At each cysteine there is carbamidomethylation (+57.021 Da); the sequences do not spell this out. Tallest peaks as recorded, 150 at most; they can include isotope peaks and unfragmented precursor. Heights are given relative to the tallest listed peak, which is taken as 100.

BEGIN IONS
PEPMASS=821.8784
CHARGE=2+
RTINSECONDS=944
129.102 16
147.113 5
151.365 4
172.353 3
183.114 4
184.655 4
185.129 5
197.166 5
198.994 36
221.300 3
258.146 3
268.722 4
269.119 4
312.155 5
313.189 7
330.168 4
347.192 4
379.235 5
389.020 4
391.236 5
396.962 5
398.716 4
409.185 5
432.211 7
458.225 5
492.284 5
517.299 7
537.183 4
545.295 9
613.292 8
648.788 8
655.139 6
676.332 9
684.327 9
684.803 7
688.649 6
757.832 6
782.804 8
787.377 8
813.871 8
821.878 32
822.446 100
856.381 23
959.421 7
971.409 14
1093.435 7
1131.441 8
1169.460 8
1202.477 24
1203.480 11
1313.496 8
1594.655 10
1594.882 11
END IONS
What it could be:
1) KALQACN[Deamidated]GDAHEAEK: very high
Modifications: deamidation on N7 | Molecular formula: C66H107N21O26S | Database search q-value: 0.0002 | Precursor neutral mass: 1641.742 Da | Order not shown by the fragments: A2-Q4, G8-D9, H11-E12, A13-E14
Peaks accounted for: 129.102 = y1-H2O; 147.113 = y1; 183.114 = b2-NH3; 258.146 = y2-H2O; 313.189 = internal ALQ; 330.168 = y3-NH3; 347.192 = y3; 409.185 = internal AHEA; 458.225 = y4-H2O; 613.292 = y5; 648.788 = b12^2; 684.327 = y6; 757.832 = y14^2; 787.377 = b7; 821.878 = parent^2; 856.381 = y8; 959.421 = b9; 971.409 = y9; 1131.441 = y10; 1202.477 = y11; 1203.480 = y11 13C; 1313.496 = y12-NH3

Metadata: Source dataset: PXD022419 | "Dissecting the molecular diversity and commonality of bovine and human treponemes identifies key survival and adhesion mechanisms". Conditions of this sample: organism: Treponema phagedenis; material: cell pellet. The proteins underwent trypsin digestion. The instrument was Q Exactive.